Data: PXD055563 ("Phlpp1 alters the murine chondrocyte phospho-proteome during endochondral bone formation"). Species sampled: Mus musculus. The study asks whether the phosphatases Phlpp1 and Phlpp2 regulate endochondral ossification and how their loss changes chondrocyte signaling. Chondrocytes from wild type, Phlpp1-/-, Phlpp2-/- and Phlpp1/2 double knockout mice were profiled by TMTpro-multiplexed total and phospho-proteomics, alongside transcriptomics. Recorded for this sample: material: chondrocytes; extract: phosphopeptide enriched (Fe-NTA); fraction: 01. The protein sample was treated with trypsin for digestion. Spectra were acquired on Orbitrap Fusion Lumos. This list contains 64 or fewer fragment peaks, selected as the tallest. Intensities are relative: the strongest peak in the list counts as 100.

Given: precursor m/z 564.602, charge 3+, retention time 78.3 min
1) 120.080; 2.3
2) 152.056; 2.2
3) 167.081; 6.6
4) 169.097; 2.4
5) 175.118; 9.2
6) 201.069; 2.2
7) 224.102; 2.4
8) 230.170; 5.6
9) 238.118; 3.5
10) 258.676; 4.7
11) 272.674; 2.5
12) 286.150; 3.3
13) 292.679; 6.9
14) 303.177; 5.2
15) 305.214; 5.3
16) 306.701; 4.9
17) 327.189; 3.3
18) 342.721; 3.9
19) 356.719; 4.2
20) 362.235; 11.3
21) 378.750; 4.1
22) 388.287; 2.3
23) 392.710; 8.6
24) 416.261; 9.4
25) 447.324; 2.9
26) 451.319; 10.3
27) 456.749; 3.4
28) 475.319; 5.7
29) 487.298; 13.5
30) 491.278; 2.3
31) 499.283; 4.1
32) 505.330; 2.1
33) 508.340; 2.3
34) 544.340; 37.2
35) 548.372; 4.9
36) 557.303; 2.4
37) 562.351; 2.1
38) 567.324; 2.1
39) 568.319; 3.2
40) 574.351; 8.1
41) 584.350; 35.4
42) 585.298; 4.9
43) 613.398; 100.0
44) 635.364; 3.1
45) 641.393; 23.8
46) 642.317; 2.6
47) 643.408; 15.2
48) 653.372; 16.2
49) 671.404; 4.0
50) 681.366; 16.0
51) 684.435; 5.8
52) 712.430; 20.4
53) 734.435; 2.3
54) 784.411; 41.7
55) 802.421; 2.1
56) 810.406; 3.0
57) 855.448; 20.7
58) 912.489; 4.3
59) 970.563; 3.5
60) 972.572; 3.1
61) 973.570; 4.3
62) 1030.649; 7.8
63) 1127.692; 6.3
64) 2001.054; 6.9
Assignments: 175.118 (y1 +R) | 303.177 (y2 +Q) | 416.261 (y3 +L) | 487.298 (y4 +A) | 584.350 (y5 +P) | 292.679 (y5 2+) | 362.235 (b1 +[TMTpro]-G) | 475.319 (b2 +L) | 642.317 (b3 +S[Phospho]) | 810.406 (b5 +PA) | 286.150 (y2-NH3) | 567.324 (y5-NH3) | 653.372 (y6-H3PO4) | 327.189 (y6-H3PO4 2+) | 784.411 (y7-H3PO4) | 392.710 (y7-H3PO4 2+) | 855.448 (y8-H3PO4) | 544.340 (b3-H3PO4) | 641.393 (b4-H3PO4) | 712.430 (b5-H3PO4) | 447.324 (a2) | 169.097 (internal-PA) | 305.214 (intact tag)
Suggested sequence: [TMTpro]-GLS[Phospho]PAMS[Phospho]PALQR (prob. 99%)
Modifications: a TMTpro tag on the N-terminus, phosphorylation on S3 and phosphorylation on S7
Calculated monoisotopic mass: 1690.7839 Da
Share of listed intensity explained: 50%
Cleavages seen: 9 of 11
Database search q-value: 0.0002
From protein: Splicing factor ESS-2 homolog (Ess2, O70279)
Taxon: Mus musculus
Neutral mass: 1690.784 Da
Order taken from the database: P4-A5, M6-S7